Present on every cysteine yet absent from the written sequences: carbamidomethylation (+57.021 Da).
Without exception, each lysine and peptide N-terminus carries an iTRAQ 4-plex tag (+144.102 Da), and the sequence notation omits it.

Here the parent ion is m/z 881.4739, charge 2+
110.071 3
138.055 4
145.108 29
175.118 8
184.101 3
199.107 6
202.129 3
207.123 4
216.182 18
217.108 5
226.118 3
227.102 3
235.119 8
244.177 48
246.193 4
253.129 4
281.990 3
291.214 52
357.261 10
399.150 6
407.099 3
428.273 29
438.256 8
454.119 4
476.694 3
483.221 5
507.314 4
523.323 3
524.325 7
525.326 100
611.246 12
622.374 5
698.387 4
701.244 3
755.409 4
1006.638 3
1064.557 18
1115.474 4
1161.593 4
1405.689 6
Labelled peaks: immonium H 110.071; whole tag 145.108; internal-PE-CO 199.107; internal-PH-CO 207.123; a1 216.182; internal-GPA 226.118; internal-PE 227.102; internal-PH 235.119; b1 244.177; y1 291.214; b2 357.261; internal-PEN(deam)G 399.150; y2 428.273; internal-PAAQD 483.221; y3-H2O 507.314; y3 525.326; b5 698.387; b6 755.409; y9 1064.557; y12 1405.689
Leading candidate: VIPEN(deam)GPAAQDPHK
Certainty: 0.95
Modifications: deamidation on N5; Formula: C72[13C]6H124N20[15N]2O24; Mass error: +1.8 ppm; Intensity explained: 80%; Bond coverage: 7 of 13; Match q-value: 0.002; Organism: Mus musculus

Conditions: The material is from Mus musculus. Conditions of this sample: material: sperm; itraq mix: Cmtm4 knockout and wild type. Proteins were subjected to digestion with trypsin. Acquisition was done on Q Exactive.